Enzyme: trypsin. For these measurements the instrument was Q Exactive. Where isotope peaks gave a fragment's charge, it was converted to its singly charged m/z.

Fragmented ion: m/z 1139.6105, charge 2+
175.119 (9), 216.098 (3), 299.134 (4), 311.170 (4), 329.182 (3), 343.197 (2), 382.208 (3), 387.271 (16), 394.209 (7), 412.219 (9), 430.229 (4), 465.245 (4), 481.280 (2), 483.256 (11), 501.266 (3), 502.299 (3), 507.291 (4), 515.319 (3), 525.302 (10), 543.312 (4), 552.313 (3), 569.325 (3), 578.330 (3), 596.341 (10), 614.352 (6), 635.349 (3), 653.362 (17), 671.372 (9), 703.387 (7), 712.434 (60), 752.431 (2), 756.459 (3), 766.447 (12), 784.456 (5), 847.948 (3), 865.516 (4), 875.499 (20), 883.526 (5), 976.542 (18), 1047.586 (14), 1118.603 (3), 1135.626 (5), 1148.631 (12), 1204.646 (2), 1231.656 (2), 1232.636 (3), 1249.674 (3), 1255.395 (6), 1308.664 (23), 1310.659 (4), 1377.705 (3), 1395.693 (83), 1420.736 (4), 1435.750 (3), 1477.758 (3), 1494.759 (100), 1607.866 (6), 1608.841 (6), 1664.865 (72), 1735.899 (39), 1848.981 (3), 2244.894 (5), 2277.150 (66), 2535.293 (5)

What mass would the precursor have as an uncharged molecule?
Using (m/z − 1.00728) × 2, the mass is 2277.206 Da.

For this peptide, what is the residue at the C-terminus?
Arginine (R).

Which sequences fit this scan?
1) LTAGSLAGIVSC[Carbamidomethyl]TATYPLDLVR (confidence 99%)

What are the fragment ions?
175.119 y1
387.271 y3
502.299 y4
712.434 y6
875.499 y7
976.542 y8
1047.586 y9
1148.631 y10
1308.664 y11
1395.693 y12
1494.759 y13
1664.865 y15
1735.899 y16
1848.981 y17
343.197 b4
430.229 b5
543.312 b6
614.352 b7
671.372 b8
784.456 b9
883.526 b10
412.219 b5-H2O
525.302 b6-H2O
596.341 b7-H2O
653.362 b8-H2O
766.447 b9-H2O
865.516 b10-H2O
515.319 a6
756.459 a9
216.098 internal AGS
329.182 internal AGSL

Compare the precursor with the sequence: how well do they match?
Referenced to the computed m/z of 1139.6092, the error is +1.1 ppm.